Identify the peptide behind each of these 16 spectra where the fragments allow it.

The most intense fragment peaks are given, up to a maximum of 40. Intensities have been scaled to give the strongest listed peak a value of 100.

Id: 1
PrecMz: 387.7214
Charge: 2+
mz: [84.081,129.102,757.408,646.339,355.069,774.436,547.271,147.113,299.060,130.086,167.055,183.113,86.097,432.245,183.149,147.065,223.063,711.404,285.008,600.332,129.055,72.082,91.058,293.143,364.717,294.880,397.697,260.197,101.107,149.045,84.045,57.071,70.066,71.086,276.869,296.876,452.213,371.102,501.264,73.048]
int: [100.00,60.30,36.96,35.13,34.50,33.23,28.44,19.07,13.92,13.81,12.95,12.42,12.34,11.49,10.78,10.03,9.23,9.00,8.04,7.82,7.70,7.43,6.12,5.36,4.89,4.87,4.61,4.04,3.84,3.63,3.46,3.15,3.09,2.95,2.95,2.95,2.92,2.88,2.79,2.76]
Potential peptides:
  KVDGS[+27.9949]IK, probability 0.90
Modifications: formylation on S5
Bonds covered: 5 of 6
What each peak is:
  147.113 y1
  260.197 y2
  432.245 y4
  547.271 y5
  646.339 y6
  129.102 y1-H2O
  130.086 y1-NH3
  101.107 a1
  774.436 prec
  72.082 immonium V
  84.081 immonium K-NH3
  86.097 immonium L/I

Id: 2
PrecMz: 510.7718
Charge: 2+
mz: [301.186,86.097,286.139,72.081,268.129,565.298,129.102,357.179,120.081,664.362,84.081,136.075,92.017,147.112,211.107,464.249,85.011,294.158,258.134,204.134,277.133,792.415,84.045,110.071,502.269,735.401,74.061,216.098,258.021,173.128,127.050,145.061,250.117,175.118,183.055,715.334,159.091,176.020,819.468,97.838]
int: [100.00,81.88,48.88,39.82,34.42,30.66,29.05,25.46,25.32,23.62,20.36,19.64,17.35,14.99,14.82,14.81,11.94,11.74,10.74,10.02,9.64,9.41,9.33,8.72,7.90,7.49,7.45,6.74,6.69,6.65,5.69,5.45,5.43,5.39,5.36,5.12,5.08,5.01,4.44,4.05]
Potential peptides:
  [+27.9949]-ISGAVTYPGK, probability 0.90
Modifications: formylation on the N-terminus
Bonds covered: 8 of 9
Species: Flavobacterium johnsoniae
What each peak is:
  147.112 y1
  204.134 y2
  301.186 y3
  464.249 y4
  565.298 y5
  664.362 y6
  735.401 y7
  792.415 y8
  286.139 b3
  357.179 b4
  129.102 y1-H2O
  211.107 b2-H2O
  268.129 b3-H2O
  127.050 int(SG-H2O)
  145.061 int(SG)
  216.098 int(SGA)
  72.081 immonium V
  74.061 immonium T
  84.081 immonium K-NH3
  86.097 immonium L/I
  136.075 immonium Y

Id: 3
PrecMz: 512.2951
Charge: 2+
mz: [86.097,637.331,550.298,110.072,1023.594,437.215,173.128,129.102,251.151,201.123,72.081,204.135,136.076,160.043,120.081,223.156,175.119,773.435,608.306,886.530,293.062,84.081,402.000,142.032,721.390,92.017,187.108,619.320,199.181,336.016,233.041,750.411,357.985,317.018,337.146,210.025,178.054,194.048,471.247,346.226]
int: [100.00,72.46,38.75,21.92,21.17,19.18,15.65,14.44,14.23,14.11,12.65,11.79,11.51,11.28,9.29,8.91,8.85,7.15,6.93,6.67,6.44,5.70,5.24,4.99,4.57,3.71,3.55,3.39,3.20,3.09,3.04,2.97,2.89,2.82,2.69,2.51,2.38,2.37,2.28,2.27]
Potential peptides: not identified

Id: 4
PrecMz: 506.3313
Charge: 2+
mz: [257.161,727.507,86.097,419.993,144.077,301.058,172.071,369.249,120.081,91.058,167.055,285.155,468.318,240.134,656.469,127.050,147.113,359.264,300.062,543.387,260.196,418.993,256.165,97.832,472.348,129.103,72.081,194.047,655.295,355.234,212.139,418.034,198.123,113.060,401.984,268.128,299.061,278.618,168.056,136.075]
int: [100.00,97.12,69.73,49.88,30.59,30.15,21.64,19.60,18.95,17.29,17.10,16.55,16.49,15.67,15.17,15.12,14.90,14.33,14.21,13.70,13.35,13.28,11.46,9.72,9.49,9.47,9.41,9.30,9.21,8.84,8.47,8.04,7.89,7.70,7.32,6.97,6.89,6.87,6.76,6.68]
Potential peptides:
  [+57.0215]-NIALAIVLK, probability 0.85
Modifications: carbamidomethylation on the N-terminus
Bonds covered: 8 of 8
What each peak is:
  147.113 y1
  260.196 y2
  359.264 y3
  472.348 y4
  543.387 y5
  656.469 y6
  727.507 y7
  172.071 b1
  285.155 b2
  129.103 y1-H2O
  268.128 b2-NH3
  144.077 a1
  257.161 a2
  256.165 int(ALA)
  369.249 int(IALA)
  72.081 immonium V
  86.097 immonium L/I

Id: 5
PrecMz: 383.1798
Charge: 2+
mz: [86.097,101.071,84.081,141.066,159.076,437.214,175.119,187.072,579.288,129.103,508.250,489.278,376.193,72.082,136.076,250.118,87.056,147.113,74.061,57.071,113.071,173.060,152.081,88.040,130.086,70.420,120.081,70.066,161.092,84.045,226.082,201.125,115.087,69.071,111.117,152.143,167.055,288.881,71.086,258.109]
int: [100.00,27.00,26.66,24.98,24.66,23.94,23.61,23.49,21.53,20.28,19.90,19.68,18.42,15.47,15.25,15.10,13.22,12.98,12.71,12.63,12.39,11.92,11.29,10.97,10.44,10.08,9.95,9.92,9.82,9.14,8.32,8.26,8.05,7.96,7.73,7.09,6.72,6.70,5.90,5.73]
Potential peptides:
  ADAAFDR, probability 0.90
Modifications: none
Bonds covered: 4 of 6
Species: Flavobacterium johnsoniae
What each peak is:
  175.119 y1
  437.214 y3
  508.250 y4
  579.288 y5
  187.072 b2
  258.109 b3
  159.076 a2
  88.040 immonium D
  120.081 immonium F

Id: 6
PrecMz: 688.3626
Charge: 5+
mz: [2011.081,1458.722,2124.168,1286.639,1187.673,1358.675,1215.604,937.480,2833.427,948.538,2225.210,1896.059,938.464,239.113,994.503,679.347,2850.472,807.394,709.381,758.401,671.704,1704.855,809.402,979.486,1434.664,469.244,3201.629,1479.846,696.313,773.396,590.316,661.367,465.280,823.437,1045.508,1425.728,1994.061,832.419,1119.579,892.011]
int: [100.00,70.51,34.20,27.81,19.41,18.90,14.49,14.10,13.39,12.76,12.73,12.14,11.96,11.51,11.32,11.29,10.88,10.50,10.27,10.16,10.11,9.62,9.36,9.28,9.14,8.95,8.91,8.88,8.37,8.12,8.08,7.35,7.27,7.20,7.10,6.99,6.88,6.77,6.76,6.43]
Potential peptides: unassigned

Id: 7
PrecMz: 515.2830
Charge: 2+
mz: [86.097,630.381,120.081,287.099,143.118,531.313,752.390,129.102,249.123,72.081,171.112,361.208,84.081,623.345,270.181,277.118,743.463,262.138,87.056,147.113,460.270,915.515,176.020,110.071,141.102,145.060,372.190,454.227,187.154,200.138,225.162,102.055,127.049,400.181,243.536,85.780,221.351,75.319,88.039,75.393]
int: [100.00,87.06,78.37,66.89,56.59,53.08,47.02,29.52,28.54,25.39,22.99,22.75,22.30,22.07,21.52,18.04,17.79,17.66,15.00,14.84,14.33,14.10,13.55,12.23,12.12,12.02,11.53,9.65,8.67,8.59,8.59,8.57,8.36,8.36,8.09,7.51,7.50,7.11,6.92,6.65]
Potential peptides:
  NGN[+0.9840]IVAVVDK, probability 0.55
  N[+0.9840]GNIVAVVDK, probability 0.40
What each peak is (best match):
  147.113 y1
  262.138 y2
  361.208 y3
  460.270 y4
  531.313 y5
  630.381 y6
  743.463 y7
  915.515 y9
  287.099 b3
  400.181 b4
  129.102 y1-H2O
  87.056 a1
  372.190 a4
  143.118 int(VA-CO)
  171.112 int(VA)
  270.181 int(VAV)
  72.081 immonium V
  84.081 immonium K-NH3
  86.097 immonium L/I
  88.039 immonium D

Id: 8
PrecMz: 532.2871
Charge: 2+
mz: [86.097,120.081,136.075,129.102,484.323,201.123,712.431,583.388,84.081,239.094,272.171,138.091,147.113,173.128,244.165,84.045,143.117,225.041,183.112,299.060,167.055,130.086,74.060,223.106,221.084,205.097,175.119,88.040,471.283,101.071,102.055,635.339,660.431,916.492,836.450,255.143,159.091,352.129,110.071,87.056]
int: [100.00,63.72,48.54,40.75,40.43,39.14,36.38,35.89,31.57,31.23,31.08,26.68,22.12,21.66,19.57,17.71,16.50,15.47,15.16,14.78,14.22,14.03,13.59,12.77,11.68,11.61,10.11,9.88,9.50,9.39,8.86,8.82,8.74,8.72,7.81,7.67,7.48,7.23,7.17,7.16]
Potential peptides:
  FGM[+15.9949]EVIVPR, probability 0.90
Modifications: oxidation on M3
Bonds covered: 7 of 8
Species: Flavobacterium johnsoniae
What each peak is:
  175.119 y1
  272.171 y2
  484.323 y4
  583.388 y5
  712.431 y6
  916.492 y8
  205.097 b2
  352.129 b3
  255.143 y2-NH3
  84.045 immonium E-H2O
  86.097 immonium L/I
  102.055 immonium E
  120.081 immonium F

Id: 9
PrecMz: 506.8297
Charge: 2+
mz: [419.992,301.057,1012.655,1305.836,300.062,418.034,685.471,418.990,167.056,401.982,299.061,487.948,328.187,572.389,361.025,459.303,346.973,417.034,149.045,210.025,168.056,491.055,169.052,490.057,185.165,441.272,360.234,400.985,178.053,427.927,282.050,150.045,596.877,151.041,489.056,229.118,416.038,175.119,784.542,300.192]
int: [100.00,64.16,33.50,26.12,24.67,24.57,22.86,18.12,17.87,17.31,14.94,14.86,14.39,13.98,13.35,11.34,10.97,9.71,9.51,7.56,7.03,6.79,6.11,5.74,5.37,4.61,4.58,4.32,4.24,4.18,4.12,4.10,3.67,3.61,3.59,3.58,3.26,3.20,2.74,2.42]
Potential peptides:
  [+27.9949]-SLVLLVGKR, probability 0.60
  S[+27.9949]LVLLVGKR, probability 0.25
Species: Flavobacterium johnsoniae
What each peak is (best match):
  175.119 y1
  360.234 y3
  459.303 y4
  572.389 y5
  685.471 y6
  784.542 y7
  229.118 b2
  328.187 b3
  441.272 b4
  300.192 a3
  1012.655 prec

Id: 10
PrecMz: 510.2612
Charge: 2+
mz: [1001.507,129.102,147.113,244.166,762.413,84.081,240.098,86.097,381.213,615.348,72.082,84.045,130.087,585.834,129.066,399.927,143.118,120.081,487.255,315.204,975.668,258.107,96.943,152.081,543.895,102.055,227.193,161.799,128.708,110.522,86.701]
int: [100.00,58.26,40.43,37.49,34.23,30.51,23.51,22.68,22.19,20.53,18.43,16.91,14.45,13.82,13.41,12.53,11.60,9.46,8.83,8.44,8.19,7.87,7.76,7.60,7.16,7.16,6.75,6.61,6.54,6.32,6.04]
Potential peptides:
  EQFKD[+57.0215]APK, probability 0.75
What each peak is:
  147.113 y1
  244.166 y2
  315.204 y3
  487.255 y4
  615.348 y5
  762.413 y6
  258.107 b2
  129.102 y1-H2O
  130.087 y1-NH3
  240.098 b2-H2O
  102.055 a1
  84.045 immonium E-H2O
  84.081 immonium K-NH3
  120.081 immonium F

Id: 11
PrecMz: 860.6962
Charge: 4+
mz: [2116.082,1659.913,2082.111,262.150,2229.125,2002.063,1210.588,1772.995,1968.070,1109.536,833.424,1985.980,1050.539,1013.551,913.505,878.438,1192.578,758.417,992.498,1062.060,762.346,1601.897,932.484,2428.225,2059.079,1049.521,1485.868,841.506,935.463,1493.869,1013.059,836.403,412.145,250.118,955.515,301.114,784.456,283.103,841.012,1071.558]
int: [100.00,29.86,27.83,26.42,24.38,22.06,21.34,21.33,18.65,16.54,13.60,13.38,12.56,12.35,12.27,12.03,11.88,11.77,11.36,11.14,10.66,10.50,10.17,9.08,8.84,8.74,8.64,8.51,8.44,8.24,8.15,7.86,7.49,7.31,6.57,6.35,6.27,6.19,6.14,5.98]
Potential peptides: none found

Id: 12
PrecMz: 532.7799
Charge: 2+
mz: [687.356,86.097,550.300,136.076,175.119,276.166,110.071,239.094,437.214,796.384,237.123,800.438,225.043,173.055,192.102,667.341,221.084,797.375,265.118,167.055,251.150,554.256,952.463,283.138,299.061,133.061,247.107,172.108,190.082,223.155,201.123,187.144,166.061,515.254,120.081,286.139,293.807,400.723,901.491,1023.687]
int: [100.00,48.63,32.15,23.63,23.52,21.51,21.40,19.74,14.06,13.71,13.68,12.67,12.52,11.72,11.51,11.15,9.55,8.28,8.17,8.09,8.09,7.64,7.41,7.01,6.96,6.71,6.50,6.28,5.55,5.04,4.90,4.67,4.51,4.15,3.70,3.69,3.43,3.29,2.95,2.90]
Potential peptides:
  YTIHIFDR, probability 0.99
Modifications: none
Bonds covered: 6 of 7
What each peak is:
  175.119 y1
  437.214 y3
  550.300 y4
  687.356 y5
  800.438 y6
  400.723 y6²⁺
  901.491 y7
  265.118 b2
  515.254 b4
  247.107 b2-H2O
  237.123 a2
  223.155 int(IH-CO)
  251.150 int(IH)
  86.097 immonium L/I
  110.071 immonium H
  120.081 immonium F
  136.076 immonium Y

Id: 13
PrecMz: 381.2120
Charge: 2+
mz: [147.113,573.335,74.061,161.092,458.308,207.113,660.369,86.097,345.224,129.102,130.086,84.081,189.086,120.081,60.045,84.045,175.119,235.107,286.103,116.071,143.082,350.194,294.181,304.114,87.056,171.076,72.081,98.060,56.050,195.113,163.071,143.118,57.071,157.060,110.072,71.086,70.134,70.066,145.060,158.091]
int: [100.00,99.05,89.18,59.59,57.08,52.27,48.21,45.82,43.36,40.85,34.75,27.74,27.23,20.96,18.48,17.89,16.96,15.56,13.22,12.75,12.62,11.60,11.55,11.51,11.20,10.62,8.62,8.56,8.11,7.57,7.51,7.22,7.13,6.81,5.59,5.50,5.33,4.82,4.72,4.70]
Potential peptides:
  TSDLGLR, probability 0.99
Modifications: none
Bonds covered: 5 of 6
Species: Flavobacterium johnsoniae
What each peak is:
  175.119 y1
  345.224 y3
  458.308 y4
  573.335 y5
  660.369 y6
  189.086 b2
  304.114 b3
  158.091 y1-NH3
  171.076 b2-H2O
  286.103 b3-H2O
  74.061 a1
  161.092 a2
  60.045 immonium S
  86.097 immonium L/I

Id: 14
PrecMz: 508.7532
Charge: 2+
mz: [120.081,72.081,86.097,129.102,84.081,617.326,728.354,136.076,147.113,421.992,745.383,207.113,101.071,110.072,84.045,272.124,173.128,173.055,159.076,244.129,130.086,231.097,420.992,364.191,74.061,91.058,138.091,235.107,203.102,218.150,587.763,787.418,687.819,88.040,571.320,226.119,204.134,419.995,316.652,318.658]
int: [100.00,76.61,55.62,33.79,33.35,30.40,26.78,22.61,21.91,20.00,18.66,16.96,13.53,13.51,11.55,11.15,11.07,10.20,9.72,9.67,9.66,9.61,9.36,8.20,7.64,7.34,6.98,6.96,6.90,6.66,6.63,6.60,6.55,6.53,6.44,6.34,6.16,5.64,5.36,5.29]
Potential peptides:
  DGVQGS[+27.9949]LNAK, probability 0.85
Modifications: formylation on S6
Bonds covered: 5 of 9
What each peak is:
  147.113 y1
  218.150 y2
  617.326 y6
  745.383 y7
  173.055 b2
  272.124 b3
  129.102 y1-H2O
  130.086 y1-NH3
  728.354 y7-NH3
  364.191 y7-H2O²⁺
  88.040 a1
  244.129 a3
  72.081 immonium V
  84.045 immonium Q-NH3
  84.081 immonium K-NH3
  86.097 immonium L/I
  101.071 immonium Q

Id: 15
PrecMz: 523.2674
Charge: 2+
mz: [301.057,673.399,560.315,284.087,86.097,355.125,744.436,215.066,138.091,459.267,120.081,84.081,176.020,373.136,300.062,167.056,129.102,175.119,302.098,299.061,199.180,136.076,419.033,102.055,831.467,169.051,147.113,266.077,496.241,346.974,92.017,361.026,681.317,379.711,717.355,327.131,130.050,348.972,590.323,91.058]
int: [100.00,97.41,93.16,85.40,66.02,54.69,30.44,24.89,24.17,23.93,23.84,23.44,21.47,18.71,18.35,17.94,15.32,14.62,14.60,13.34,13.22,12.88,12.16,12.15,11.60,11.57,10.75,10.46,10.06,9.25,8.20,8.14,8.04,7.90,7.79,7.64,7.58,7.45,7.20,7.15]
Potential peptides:
  [+27.9949]-GESALTNAVR, probability 0.90
Modifications: formylation on the N-terminus
Bonds covered: 6 of 9
Species: Flavobacterium johnsoniae
What each peak is:
  175.119 y1
  459.267 y4
  560.315 y5
  673.399 y6
  744.436 y7
  831.467 y8
  215.066 b2
  302.098 b3
  373.136 b4
  284.087 b3-H2O
  355.125 b4-H2O
  86.097 immonium L/I
  102.055 immonium E

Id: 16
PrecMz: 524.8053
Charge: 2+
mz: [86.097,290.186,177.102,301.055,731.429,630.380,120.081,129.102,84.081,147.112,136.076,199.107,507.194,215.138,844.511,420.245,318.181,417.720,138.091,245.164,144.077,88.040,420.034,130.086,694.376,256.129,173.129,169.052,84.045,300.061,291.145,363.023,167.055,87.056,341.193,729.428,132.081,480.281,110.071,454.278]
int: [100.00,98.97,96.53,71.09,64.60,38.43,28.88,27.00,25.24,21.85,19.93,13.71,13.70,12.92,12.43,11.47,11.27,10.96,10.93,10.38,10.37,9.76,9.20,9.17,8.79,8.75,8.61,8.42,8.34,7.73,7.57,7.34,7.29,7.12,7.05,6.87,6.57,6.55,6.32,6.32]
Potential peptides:
  [+57.0215]-FLTPLSVSK, probability 0.85
Modifications: carbamidomethylation on the N-terminus
Bonds covered: 5 of 8
What each peak is:
  147.112 y1
  420.245 y4
  630.380 y6
  731.429 y7
  844.511 y8
  318.181 b2
  129.102 y1-H2O
  130.086 y1-NH3
  177.102 a1
  290.186 a2
  199.107 int(TP)
  215.138 int(LT)
  84.081 immonium K-NH3
  86.097 immonium L/I
  120.081 immonium F

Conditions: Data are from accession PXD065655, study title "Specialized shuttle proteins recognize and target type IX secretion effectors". Derived from Flavobacterium johnsoniae. Proteins were subjected to digestion with trypsin. Tandem mass spectra were obtained on Q Exactive Plus. Fragment m/z values are singly charged equivalents where a charge could be assigned, and as recorded otherwise.